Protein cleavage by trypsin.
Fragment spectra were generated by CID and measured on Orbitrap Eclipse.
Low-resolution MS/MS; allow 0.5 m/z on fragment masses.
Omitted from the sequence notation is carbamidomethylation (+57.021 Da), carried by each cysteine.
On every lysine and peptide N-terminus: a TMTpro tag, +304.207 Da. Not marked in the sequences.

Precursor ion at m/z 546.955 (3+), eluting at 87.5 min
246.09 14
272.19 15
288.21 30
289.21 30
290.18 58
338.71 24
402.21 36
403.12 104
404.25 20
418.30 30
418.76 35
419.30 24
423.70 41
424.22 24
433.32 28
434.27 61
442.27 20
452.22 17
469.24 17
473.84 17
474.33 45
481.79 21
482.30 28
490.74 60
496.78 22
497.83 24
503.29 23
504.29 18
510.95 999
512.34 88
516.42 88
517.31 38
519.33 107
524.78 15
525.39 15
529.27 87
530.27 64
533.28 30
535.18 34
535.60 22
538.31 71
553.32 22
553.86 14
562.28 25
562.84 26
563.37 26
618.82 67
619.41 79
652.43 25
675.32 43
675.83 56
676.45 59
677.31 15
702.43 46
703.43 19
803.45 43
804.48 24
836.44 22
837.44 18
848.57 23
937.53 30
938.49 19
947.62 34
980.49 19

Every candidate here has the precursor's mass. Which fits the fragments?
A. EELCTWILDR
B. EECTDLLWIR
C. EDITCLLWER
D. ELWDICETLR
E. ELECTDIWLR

Answer: A (EELCTWILDR).

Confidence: 99%
Assignments: y2 = 290.18, y6 2+ = 402.21, y3 = 403.12, y3 isotope = 404.25, b1 = 434.27, y7 2+ = 482.30, y4 = 516.42, y4 isotope = 517.31, b6 2+ = 562.28, b2 = 563.37, b7 2+ = 618.82, b3 = 676.45, b3 isotope = 677.31, y5 = 702.43, y5 isotope = 703.43, y6 = 803.45, y6 isotope = 804.48, b4 = 836.44, b5 = 937.53, b5 isotope = 938.49